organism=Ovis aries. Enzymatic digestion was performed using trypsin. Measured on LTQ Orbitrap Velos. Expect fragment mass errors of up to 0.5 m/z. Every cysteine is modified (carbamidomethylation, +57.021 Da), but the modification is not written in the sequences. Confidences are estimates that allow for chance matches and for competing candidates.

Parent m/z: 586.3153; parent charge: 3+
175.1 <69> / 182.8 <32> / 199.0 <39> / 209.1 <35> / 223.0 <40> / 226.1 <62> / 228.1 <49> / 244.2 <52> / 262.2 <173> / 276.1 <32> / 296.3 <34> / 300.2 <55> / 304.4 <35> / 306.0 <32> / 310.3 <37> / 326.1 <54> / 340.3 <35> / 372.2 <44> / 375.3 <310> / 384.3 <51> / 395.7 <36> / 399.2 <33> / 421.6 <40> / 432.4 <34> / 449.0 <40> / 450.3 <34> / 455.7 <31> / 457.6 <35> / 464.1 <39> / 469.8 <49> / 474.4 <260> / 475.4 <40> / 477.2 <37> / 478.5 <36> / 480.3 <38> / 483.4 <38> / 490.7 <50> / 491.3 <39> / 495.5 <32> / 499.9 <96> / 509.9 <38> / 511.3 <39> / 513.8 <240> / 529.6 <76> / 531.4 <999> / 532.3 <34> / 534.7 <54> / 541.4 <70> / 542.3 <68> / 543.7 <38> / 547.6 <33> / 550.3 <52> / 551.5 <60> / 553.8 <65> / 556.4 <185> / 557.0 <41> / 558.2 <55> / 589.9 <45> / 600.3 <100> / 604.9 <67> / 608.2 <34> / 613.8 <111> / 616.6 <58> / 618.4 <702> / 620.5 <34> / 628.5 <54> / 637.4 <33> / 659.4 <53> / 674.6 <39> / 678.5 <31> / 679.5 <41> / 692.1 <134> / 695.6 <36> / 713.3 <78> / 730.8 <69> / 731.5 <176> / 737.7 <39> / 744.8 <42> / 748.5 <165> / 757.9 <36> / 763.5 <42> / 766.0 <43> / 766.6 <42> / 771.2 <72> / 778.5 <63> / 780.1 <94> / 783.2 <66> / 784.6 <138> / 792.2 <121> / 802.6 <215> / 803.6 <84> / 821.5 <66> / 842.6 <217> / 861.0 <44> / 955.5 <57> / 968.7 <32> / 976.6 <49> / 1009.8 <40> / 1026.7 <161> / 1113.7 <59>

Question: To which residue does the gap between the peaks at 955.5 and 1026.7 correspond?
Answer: That is a gap of 71.2, so it matches alanine (A) (residue mass 71.0).

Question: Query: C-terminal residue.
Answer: Residue: arginine (R).

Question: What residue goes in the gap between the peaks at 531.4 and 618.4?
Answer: Spacing 87.0 -> serine (S), residue mass 87.0.

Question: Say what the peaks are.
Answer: 175.1 y1, 262.2 y2, 375.3 y3, 474.4 y4, 531.4 y5, 618.4 y6, 731.5 y7, 802.6 y8, 842.6 b8, 955.5 b9, 1026.7 b10, 513.8 b10++, 613.8 b12++, 692.1 b14++, 748.5 b15++, 792.2 b16++, 244.2 y2-H2O, 600.3 y6-H2O, 475.4 y4 13C, 532.3 y5 13C, 803.6 y8 13C

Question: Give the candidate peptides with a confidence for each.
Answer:
#1 AAGHDINYLALSGVLSR (confidence 0.99)

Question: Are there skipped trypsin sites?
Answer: Count: 0.

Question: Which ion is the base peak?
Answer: mz=531.4; ion=y5; description=the last 5 residues (GVLSR), charge 1+

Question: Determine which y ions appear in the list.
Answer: y1, y2, y3, y4, y5, y6, y7 and y8.